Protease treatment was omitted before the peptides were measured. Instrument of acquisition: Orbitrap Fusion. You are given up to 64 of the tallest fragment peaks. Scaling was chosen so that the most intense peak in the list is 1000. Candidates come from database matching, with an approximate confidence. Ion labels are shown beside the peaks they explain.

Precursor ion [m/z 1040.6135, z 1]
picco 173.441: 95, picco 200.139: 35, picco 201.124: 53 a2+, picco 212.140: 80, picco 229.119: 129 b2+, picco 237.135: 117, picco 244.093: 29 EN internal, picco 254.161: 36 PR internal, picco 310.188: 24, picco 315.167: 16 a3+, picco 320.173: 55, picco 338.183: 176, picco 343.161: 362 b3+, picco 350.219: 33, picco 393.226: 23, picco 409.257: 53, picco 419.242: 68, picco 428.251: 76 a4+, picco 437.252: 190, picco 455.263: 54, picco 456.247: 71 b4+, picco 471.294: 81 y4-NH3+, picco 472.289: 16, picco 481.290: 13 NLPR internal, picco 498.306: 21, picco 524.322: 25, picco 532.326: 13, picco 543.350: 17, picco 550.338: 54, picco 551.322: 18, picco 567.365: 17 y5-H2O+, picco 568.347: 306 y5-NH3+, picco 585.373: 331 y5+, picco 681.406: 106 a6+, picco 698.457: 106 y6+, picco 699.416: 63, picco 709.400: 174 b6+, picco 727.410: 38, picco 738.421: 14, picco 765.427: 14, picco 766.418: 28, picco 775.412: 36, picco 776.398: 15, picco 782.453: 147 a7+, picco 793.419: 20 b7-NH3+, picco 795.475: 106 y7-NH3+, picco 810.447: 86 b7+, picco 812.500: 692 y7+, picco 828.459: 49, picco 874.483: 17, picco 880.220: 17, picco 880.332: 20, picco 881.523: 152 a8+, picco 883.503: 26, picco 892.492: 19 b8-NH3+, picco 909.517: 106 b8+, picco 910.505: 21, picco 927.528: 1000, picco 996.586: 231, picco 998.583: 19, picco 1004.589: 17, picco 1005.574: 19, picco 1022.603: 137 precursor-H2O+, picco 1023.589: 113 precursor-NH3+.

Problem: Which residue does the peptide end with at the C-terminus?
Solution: That is leucine or isoleucine (L/I).

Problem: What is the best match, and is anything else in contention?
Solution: VENLPRTVI
Confidence: 0.99
Could also be: none

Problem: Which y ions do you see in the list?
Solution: y5, y6 and y7.